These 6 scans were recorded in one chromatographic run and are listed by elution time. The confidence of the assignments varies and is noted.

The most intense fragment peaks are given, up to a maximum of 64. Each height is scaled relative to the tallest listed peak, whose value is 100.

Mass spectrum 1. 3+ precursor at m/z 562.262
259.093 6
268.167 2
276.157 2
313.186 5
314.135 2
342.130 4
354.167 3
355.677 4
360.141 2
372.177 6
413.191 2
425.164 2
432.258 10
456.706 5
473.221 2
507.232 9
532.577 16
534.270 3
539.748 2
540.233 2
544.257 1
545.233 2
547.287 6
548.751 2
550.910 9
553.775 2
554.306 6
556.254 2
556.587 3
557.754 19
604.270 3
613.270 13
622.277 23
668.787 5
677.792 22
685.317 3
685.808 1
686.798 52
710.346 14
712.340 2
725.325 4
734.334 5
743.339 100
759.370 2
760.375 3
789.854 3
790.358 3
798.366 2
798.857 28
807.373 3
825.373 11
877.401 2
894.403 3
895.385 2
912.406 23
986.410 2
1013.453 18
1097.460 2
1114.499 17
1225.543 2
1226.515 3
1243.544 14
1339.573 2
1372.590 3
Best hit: none found

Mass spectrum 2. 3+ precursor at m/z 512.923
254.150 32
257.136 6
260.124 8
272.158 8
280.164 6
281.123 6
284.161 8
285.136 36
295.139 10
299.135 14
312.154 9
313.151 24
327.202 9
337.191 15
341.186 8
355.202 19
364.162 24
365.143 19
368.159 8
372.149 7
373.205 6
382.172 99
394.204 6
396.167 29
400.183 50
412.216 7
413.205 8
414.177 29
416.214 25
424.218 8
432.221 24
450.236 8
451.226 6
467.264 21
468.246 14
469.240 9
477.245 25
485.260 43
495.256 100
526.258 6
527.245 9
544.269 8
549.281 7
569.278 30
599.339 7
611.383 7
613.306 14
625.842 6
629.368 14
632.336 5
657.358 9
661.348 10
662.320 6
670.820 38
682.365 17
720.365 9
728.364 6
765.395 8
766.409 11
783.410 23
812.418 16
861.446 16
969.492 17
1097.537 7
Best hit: PVDGAGAWTLHAEGR
Match confidence: secure, 99%
Theoretical neutral mass: 1535.7481 Da
Interpreted peaks: 284.161 [a3]; 312.154 [b3]; 432.221 [y4]; 544.269 [b11-H2O²⁺]; 549.281 [y10²⁺]; 569.278 [y5]; 613.306 [y12²⁺]; 662.320 [y13-NH3²⁺]; 670.820 [y13²⁺]; 682.365 [y6]; 720.365 [y14²⁺]; 765.395 [y7-H2O]; 783.410 [y7]; 969.492 [y8]; 1097.537 [y10]

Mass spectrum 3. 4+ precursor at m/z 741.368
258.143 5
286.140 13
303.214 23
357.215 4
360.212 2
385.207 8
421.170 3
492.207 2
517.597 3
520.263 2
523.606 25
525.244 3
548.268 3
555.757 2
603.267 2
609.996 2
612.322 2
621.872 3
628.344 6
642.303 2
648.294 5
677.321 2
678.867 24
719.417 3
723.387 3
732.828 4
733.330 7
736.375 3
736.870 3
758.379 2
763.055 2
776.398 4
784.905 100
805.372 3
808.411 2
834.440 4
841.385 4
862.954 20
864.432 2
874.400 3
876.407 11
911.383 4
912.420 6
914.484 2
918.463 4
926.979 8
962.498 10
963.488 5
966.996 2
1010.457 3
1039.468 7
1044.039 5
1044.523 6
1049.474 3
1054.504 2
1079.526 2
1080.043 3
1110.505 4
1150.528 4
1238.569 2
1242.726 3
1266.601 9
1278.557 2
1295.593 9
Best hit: N(+0.98)GIVYEQAYAQGVPDTPPREVGTTDKR
Match confidence: secure, 98%
Theoretical neutral mass: 2961.4468 Da
Interpreted peaks: 258.143 [a3]; 286.140 [b3]; 303.214 [y2]; 357.215 [a4]; 385.207 [b4]; 421.170 [internal YEQ]; 492.207 [internal YEQA]; 523.606 [y14³⁺]; 548.268 [b5]; 628.344 [y11²⁺]; 677.321 [b6]; 678.867 [y12²⁺]; 736.375 [y13²⁺]; 736.870 [parent-H2O⁴⁺]; 776.398 [y14-NH3²⁺]; 784.905 [y14²⁺]; 805.372 [b7]; 834.440 [y15²⁺]; 862.954 [y16²⁺]; 876.407 [b8]; 918.463 [y17-NH3²⁺]; 926.979 [y17²⁺]; 962.498 [y18²⁺]; 1039.468 [b9]; 1044.039 [y19²⁺]; 1110.505 [b10]; 1238.569 [b11]; 1278.557 [b12-NH3]; 1295.593 [b12]

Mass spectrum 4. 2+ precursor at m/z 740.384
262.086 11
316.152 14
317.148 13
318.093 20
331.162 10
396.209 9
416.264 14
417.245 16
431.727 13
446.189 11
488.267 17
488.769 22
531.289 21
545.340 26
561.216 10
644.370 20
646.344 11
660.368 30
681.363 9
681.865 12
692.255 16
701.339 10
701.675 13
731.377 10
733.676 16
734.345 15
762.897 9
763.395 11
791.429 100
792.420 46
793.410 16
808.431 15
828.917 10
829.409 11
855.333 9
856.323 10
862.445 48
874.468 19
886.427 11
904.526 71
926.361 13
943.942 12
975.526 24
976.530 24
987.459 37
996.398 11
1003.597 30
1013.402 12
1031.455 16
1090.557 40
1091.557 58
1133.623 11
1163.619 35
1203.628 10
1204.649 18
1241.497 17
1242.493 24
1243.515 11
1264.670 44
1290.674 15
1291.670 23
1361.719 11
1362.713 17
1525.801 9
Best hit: SQTC(+57.02)VIFIN(+0.98)QIR
Match confidence: probable, 90%
Could also be: SQTC(+57.02)VIFINQ(+0.98)IR (outside chance, 10%)
Theoretical neutral mass: 1478.7551 Da
Interpreted peaks, taking the likeliest candidate: 317.148 [b3]; 416.264 [y3]; 531.289 [y4]; 644.370 [y5]; 731.377 [parent-H2O²⁺]; 791.429 [y6]; 904.526 [y7]; 1003.597 [y8]; 1163.619 [y9]; 1264.670 [y10]

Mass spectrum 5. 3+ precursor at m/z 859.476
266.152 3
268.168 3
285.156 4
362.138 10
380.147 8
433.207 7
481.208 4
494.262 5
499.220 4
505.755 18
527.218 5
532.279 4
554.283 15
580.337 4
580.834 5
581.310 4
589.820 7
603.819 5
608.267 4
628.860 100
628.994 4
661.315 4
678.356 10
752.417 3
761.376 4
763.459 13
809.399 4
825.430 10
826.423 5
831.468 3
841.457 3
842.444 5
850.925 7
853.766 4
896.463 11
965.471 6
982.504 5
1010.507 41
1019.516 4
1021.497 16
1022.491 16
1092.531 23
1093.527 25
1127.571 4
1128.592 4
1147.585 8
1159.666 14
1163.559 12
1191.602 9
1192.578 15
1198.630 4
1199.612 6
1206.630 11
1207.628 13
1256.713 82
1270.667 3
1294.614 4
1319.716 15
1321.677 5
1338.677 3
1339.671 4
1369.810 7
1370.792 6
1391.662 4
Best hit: ALHEAGVFANPVIPPAVEPGHALIR at M+1
Match confidence: probable, 90%
Theoretical neutral mass: 2574.4071 Da
Interpreted peaks: 266.152 [internal PPA]; 268.168 [internal PAV]; 494.262 [internal PPAVE]; 505.755 [b10²⁺]; 554.283 [b11²⁺]; 580.337 [y11²⁺]; 580.834 [y11²⁺ isotope]; 603.819 [b12²⁺]; 628.860 [y12²⁺]; 678.356 [b7]; 763.459 [y7]; 825.430 [b8]; 896.463 [b9]; 1010.507 [b10]; 1159.666 [y11]; 1206.630 [b12]; 1207.628 [b12 isotope]; 1256.713 [y12]; 1319.716 [b13]; 1369.810 [y13]

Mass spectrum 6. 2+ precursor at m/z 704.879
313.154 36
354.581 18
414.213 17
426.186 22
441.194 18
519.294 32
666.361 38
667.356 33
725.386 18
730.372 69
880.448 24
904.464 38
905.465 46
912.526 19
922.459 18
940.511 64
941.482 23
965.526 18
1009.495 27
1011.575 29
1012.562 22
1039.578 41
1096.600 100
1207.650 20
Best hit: TRTELEPLVGFF
Match confidence: probable, 90%
Theoretical neutral mass: 1407.7398 Da | Cleavage: one end was not made by the enzyme
Interpreted peaks: 313.154 [y2]; 414.213 [b7²⁺]; 730.372 [b6]; 940.511 [b8]; 1039.578 [b9]; 1096.600 [b10]

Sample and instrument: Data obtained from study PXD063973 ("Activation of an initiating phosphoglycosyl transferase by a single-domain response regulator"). organism=Myxococcus xanthus DK 1622. The study asks how the phosphorylated single-domain response regulator EpsW activates exopolysaccharide biosynthesis in Myxococcus xanthus. It compares whole-cell proteomes of an epsW deletion mutant and wild type, and uses MiniTurbo proximity labelling (mTurbo-EpsW versus an sfGFP-mTurbo control) in wild type, difE and difD difG mutant backgrounds to find EpsW interaction partners. Cells grown exponentially in 1% CTT broth; whole-cell SLS lysis, trypsin digest and DIA, or biotin labelling, streptavidin pull-down and on-bead digest with DDA; nanoLC C18, Orbitrap Exploris 480, HCD. Experimental condition: strain: DK1622 background; material: cells. Digest: trypsin. Recorded with HCD fragmentation (instrument: Orbitrap Exploris 480).